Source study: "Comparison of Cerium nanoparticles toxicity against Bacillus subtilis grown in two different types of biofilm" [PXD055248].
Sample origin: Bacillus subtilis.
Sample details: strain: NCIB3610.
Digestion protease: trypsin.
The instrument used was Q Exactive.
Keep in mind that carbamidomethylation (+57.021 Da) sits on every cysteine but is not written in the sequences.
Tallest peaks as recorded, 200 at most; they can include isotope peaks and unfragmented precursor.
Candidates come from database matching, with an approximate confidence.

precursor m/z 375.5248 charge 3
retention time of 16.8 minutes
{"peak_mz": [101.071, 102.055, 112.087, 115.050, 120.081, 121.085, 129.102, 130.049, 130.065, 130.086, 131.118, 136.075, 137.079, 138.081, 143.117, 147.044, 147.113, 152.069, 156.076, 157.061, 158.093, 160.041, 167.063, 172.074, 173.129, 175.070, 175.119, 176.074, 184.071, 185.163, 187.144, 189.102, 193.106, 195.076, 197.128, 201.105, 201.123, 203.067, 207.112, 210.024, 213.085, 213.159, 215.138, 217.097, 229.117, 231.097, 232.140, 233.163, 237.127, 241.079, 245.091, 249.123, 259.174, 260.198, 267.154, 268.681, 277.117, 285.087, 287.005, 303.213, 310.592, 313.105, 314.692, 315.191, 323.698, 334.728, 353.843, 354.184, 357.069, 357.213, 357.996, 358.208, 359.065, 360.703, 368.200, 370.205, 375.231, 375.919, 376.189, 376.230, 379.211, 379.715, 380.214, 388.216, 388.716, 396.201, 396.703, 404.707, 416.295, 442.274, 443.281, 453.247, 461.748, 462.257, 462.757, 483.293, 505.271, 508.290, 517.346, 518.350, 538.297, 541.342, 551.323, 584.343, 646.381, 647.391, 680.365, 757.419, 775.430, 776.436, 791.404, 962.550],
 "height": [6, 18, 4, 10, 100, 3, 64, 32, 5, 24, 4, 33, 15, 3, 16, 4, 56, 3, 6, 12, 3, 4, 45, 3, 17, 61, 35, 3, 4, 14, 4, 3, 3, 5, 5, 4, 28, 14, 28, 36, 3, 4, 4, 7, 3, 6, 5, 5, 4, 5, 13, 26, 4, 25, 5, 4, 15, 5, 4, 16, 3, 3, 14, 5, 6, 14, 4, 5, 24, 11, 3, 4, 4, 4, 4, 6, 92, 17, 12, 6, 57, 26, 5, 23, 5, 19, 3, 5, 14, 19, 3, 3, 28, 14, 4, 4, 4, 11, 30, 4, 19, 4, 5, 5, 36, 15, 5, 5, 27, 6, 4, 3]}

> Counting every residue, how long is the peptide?
Residue count: 9.

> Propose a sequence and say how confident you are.
DSFEETIKR, 0.99

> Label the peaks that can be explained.
175.119 y1+, 303.213 y2+, 416.295 y3+, 517.346 y4+, 259.174 y4++, 646.381 y5+, 323.698 y5++, 775.430 y6+, 388.216 y6++, 461.748 y7++, 505.271 y8++, 203.067 b2+, 158.093 y1-NH3+, 314.692 y5-H2O++, 757.419 y6-H2O+, 379.211 y6-H2O++, 453.247 y7-NH3++, 175.070 a2+, 102.055 imm. E, 112.087 imm. R-NH3, 120.081 imm. F, 121.085 imm. F 13C, 176.074 a2+ 13C, 315.191 y5-H2O++ 13C, 379.715 y6-H2O++ 13C, 380.214 y6-H2O++ 13C2, 388.716 y6++ 13C, 518.350 y4+ 13C, 776.436 y6+ 13C

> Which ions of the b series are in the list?
b2.

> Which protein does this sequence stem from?
Uncharacterized membrane protein YhaH (yhaH, O07516), residues 42 to 50.

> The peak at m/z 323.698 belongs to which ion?
That peak, m/z 323.698, is y5++: the last 5 residues (ETIKR), charge 2+.

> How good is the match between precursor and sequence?
The error is +1.4 ppm relative to the theoretical m/z of 375.5243.